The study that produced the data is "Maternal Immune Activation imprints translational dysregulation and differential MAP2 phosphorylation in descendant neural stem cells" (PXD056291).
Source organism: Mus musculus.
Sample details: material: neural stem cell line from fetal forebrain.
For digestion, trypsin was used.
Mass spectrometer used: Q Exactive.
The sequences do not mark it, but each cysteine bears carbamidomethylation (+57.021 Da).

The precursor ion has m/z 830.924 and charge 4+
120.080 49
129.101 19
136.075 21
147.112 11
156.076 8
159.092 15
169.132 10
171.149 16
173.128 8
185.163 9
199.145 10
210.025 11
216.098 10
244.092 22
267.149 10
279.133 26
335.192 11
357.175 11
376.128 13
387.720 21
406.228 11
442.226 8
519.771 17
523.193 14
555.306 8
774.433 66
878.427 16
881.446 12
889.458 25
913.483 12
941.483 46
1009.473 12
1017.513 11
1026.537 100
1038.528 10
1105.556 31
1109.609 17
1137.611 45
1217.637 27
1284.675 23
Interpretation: VSEGPRPFAPVFFQSDDKVSLQDPSALATSK [probable]
Modifications: none
Calculated monoisotopic mass: 3319.6725 Da
Share of listed intensity explained: 58%
Backbone bonds with an ion: 11 of 30
Observed mass: 3319.667 Da
Stretches of unproven order: V1-A9, F13-V19, S20-L21, P24-L27, T29-S30
Assignments: 120.080 -> Imm-F, 129.101 -> y1-H2O, 147.112 -> y1, 159.092 -> y3-H2O^2, 216.098 -> internal QS, 244.092 -> internal QD, 335.192 -> y3, 357.175 -> internal LQD, 387.720 -> y8^2, 406.228 -> y4, 519.771 -> b10^2, 774.433 -> y8, 889.458 -> y9, 913.483 -> a9, 941.483 -> b9, 1017.513 -> y10, 1038.528 -> b10, 1109.609 -> a11, 1137.611 -> b11, 1217.637 -> y12, 1284.675 -> b12